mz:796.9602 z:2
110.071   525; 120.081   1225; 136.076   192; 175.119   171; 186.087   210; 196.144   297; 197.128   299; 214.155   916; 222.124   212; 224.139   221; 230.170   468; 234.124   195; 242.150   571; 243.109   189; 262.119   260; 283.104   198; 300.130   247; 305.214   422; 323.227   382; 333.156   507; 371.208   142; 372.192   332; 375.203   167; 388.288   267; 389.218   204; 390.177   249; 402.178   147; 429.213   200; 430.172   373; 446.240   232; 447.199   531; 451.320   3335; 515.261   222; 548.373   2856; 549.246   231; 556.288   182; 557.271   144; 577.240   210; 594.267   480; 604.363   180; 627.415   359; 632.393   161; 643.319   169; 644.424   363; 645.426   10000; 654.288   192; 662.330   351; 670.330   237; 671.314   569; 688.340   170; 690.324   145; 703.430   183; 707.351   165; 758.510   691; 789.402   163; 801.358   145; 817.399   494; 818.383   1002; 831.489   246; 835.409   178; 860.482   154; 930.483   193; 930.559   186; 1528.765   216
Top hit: QIFGQNFIPPK(+304.21), secure
Modified residues: a TMTpro tag on K11; Elemental formula: C70[13C]7H118N16[15N]2O18; Calculated mass: 1591.9047 Da; Intensity explained: 78%; Protein: Plasma membrane calcium-transporting ATPase 2 (Atp2b2, P11506); Location: 80-90; Organism: Rattus norvegicus; Precursor neutral mass: 1591.906 Da
Assignments: 451.320 (y1+) | 548.373 (y2+) | 645.426 (y3+) | 758.510 (y4+) | 242.150 (b2+) | 389.218 (b3+) | 446.240 (b4+) | 688.340 (b6+) | 835.409 (b7+) | 627.415 (y3-H2O+) | 224.139 (b2-H2O+) | 371.208 (b3-H2O+) | 372.192 (b3-NH3+) | 429.213 (b4-NH3+) | 556.288 (b5-H2O+) | 557.271 (b5-NH3+) | 670.330 (b6-H2O+) | 671.314 (b6-NH3+) | 817.399 (b7-H2O+) | 818.383 (b7-NH3+) | 930.483 (b8-H2O+) | 214.155 (a2+) | 186.087 (internal GQ) | 234.124 (internal NF-CO) | 243.109 (internal QN) | 262.119 (internal NF) | 300.130 (internal GQN) | 333.156 (internal FGQ) | 375.203 (internal NFI) | 390.177 (internal QNF) | 447.199 (internal FGQN) | 120.081 (Imm-F) | 305.214 (intact tag)

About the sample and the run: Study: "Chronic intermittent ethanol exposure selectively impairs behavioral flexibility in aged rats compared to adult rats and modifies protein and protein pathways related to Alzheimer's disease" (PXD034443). Source organism: Rattus norvegicus. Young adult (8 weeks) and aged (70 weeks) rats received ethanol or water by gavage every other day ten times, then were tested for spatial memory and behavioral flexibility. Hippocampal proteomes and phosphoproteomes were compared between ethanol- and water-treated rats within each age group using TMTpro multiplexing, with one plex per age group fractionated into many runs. Sample conditions: material: hippocampus; time: young adult (8 weeks old at start); tmt mix: ethanol gavage and water gavage rats; fraction: 9. Protease used: trypsin. MS used: Q Exactive HF.